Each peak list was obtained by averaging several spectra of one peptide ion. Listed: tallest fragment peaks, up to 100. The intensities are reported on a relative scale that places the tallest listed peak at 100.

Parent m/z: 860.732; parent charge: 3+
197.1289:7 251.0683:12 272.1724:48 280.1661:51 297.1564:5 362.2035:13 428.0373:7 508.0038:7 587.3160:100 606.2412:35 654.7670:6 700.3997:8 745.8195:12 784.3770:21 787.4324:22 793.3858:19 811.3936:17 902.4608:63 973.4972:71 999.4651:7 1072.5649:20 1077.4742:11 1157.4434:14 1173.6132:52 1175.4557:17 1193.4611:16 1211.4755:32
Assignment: MS[Phospho]QTVHFQGN[Deamidated]PVTVAN[Deamidated]SIPQAGSK
Match probability: 0.50
Could also be: MSQT[Phospho]VHFQGN[Deamidated]PVTVAN[Deamidated]SIPQAGSK (0.35)
Protein match: Thiol peroxidase (tpx, P0A862)
Residues: 1-24
Taxon: Escherichia coli
Peak identities for the leading candidate: y6 = 587.32, y10 = 973.50, y9 = 902.46, y12 = 1173.61, y8 = 787.43, y11 = 1072.56, y4 = 362.20, y7 = 700.40, internal PV = 197.13, internal PQA = 297.16

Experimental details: Species of origin: Escherichia coli. Fragmented by HCD.